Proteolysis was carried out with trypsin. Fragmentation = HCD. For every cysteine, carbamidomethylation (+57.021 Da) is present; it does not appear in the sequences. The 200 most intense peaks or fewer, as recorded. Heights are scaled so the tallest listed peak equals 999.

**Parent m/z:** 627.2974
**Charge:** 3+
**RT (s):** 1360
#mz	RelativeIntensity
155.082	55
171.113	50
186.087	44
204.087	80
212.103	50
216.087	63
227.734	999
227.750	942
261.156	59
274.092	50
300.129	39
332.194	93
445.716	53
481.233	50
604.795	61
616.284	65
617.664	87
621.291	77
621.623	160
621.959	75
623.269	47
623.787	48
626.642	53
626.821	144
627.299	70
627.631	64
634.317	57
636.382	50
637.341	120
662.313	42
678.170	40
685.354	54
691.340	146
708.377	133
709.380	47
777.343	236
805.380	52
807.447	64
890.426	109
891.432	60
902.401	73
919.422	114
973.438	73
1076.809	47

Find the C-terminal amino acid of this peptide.
Lysine, K.

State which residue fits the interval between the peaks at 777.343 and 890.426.
The two peaks differ by 113.083; this matches leucine or isoleucine (L/I), residue mass 113.084.

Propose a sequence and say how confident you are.
KQEEFDIANNGSSQANK
Probability: 99%

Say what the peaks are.
261.156: y2, 300.129: int(ANN), 332.194: y3, 445.716: b7 2+, 481.233: b8 2+, 621.291: precursor-H2O 3+, 621.623: precursor-NH3 3+, 621.959: precursor-NH3 3+ M+1, 623.787: b11 2+, 627.299: precursor 3+, 627.631: precursor 3+ M+1, 634.317: y6, 662.313: b5, 691.340: y7, 777.343: b6, 805.380: y8, 890.426: b7, 891.432: b7 M+1, 902.401: y9-NH3, 919.422: y9, 973.438: y10-NH3

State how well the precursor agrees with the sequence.
The error is -0.2 ppm relative to the theoretical m/z of 627.2975.

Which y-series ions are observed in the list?
y2, y3, y6, y7, y8 and y9.

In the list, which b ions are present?
b5, b6, b7, b8 and b11.